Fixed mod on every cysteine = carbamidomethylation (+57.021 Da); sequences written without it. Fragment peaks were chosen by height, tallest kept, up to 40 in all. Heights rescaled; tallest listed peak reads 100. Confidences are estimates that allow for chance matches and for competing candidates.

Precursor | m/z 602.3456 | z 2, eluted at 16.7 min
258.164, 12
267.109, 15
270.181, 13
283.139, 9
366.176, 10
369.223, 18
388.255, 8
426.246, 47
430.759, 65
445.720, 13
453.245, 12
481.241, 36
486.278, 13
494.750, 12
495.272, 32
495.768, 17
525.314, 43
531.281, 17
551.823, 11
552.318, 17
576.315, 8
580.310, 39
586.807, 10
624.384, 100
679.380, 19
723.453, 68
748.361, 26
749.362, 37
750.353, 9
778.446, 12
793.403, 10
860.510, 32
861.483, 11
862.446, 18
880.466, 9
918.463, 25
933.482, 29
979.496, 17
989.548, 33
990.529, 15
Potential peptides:
1) TLEHVVVGPPR (99%)
Chemical formula: C54H90N16O15; Calculated mass: 1202.6772 Da; Intensity explained: 62%; Bond coverage: 8 of 10; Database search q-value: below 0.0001; Protein match: Peptidase family M22, nonpeptidase-like protein (MXAN_2559, Q1D995); Residues: 37-47; Protein's organism: Myxococcus xanthus; Observed mass: 1202.677 Da; Order not fixed by the main ion series: P9-R11
Labelled peaks: 267.109: internal-EH | 366.176: internal-EHV | 369.223: y3 | 426.246: y4 | 430.759: y8^2+ | 453.245: a4 | 481.241: b4 | 486.278: y9-H2O^2+ | 525.314: y5 | 551.823: y10^2+ | 552.318: a5 | 580.310: b5 | 624.384: y6 | 679.380: b6 | 723.453: y7 | 778.446: b7 | 860.510: y8 | 989.548: y9

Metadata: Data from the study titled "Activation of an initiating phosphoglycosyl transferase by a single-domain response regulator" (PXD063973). The sample was prepared from Myxococcus xanthus DK 1622. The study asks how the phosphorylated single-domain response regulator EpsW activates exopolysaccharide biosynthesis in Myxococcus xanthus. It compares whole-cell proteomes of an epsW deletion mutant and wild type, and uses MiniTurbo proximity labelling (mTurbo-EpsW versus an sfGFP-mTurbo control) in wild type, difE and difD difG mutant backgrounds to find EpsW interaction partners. Conditions of this sample: strain: DK1622 background; material: cells. Digestion protease: trypsin. Instrument and fragmentation method: Orbitrap Exploris 480, HCD.